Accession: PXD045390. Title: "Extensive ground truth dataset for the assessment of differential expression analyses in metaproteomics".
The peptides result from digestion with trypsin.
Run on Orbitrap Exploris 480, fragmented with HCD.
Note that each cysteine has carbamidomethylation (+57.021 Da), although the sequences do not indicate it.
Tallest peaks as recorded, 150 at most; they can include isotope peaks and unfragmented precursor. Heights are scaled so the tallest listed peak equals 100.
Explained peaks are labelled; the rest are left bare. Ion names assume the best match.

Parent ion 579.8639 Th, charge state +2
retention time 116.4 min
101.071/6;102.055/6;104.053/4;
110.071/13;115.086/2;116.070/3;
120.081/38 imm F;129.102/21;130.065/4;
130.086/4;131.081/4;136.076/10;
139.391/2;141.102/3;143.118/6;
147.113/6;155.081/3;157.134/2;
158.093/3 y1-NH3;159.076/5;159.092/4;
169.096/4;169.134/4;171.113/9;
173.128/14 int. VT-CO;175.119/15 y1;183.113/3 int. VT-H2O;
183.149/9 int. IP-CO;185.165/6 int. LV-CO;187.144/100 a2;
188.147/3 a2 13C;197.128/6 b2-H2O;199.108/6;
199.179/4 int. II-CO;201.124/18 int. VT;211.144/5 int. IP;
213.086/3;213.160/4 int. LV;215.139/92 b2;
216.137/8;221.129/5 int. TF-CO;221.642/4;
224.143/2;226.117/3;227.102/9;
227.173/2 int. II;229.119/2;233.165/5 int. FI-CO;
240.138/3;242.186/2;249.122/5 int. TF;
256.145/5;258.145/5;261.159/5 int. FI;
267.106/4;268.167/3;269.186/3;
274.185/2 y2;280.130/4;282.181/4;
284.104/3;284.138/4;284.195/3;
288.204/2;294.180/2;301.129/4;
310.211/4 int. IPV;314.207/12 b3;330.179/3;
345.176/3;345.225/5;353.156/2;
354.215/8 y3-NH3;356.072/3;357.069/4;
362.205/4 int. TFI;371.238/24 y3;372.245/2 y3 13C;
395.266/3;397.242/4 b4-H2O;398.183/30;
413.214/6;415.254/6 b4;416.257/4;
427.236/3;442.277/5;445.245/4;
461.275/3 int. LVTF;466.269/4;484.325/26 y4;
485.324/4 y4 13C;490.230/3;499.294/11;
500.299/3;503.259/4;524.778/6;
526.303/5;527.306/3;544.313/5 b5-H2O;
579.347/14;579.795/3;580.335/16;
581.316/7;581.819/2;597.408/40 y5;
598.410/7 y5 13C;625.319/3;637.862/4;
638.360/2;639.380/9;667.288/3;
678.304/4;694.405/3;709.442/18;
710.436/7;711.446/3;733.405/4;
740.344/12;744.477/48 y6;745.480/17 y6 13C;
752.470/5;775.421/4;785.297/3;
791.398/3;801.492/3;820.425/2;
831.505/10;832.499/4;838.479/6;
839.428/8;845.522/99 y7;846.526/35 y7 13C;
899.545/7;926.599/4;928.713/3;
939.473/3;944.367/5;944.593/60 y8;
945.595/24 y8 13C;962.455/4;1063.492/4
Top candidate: TLVTFIIPVR, probability 0.99
Molecular formula: C56H95N13O13; Calculated monoisotopic mass: 1157.7172 Da; Precursor error: -3.4 ppm; Intensity explained: 60%; Bonds covered: 8 of 9; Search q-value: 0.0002